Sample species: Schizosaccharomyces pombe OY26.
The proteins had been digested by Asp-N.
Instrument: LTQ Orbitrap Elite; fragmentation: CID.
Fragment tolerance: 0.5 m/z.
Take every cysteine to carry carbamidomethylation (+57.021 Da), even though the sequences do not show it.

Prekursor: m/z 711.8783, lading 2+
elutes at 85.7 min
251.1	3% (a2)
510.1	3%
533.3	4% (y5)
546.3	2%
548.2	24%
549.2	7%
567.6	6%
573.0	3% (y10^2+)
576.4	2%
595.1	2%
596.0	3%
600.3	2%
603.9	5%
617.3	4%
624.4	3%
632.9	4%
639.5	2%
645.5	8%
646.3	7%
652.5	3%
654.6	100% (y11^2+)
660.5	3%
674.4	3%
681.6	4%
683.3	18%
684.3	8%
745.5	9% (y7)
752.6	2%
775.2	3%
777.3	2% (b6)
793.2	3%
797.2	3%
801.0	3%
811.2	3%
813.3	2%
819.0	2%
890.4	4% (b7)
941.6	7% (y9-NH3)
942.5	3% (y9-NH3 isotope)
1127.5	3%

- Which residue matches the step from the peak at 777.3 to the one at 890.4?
  The two peaks differ by 113.1; this matches leucine or isoleucine (L/I), residue mass 113.1.

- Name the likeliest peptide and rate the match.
  DYWGRVISRTLG (almost certain, 99%)